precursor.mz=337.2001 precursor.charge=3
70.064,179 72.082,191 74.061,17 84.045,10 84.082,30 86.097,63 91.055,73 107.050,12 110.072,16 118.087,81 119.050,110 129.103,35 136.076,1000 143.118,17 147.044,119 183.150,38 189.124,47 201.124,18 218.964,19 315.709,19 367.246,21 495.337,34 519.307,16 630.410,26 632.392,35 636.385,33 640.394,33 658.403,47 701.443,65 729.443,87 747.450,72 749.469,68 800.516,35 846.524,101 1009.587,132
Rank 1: YPLRKYAV (prob. 99%)
Modified residues: none; Molecular formula: C49H76N12O11; Precursor mass error: +2.8 ppm; Share of listed intensity explained: 74%; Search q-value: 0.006; Protein: Large ribosomal subunit protein uL29 (RPL35, P42766); Neutral mass: 1008.578 Da; Residues whose order the peaks leave open: R4-K5
Fragment ions:
70.064,179 [imm P] 72.082,191 [imm V] 74.061,17 [?] 84.045,10 [?] 84.082,30 [imm K-NH3] 86.097,63 [imm L/I] 91.055,73 [?] 107.050,12 [?] 110.072,16 [?] 118.087,81 [y1] 119.050,110 [?] 129.103,35 [?] 136.076,1000 [imm Y] 143.118,17 [?] 147.044,119 [?] 183.150,38 [?] 189.124,47 [y2] 201.124,18 [?] 218.964,19 [?] 315.709,19 [?] 367.246,21 [internal PLR] 495.337,34 [?] 519.307,16 [internal RKYA] 630.410,26 [a5] 632.392,35 [?] 636.385,33 [y5] 640.394,33 [b5-H2O] 658.403,47 [b5] 701.443,65 [?] 729.443,87 [internal PLRKYA] 747.450,72 [?] 749.469,68 [y6] 800.516,35 [?] 846.524,101 [y7] 1009.587,132 [parent]

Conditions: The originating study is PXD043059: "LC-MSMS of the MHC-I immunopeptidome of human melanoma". The sample derives from Homo sapiens. The sample: extract: MHC class I immunoprecipitated peptides. No enzymatic digestion preceded the measurement of these peptides. The peptides were measured on orbitrap.